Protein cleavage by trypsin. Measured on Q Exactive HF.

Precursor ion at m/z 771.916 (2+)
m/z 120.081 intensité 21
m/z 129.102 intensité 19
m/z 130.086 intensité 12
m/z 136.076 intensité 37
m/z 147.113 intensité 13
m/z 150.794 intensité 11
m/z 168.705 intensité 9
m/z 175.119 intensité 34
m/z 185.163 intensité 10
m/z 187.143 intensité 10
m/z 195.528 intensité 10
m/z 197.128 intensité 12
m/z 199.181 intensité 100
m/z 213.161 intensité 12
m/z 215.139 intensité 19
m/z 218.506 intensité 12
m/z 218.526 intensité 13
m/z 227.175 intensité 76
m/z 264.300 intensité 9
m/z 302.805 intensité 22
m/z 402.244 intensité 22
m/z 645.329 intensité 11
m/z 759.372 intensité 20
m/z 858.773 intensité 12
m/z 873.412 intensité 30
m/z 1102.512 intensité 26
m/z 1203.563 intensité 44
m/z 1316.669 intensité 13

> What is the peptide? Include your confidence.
{"LIITTQNNNELNR": 0.99}

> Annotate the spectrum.
y1 +R (175.12), y3 +LN (402.24), y5 +NE (645.33), y6 +N (759.37), y7 +N (873.41), y9 +TQ (1102.51), y10 +T (1203.56), y11 +I (1316.67), b2 +LI (227.18), a2 (199.18), int IT-CO (187.14), int IT-H2O (197.13), int IT (215.14)

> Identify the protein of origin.
Potassium efflux protein (kefA, B4EU73, Proteus mirabilis), residues 308 to 320.

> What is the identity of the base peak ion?
The ion a2 accounts for m/z 199.181: the first 2 residues (LI), charge 1+, minus CO.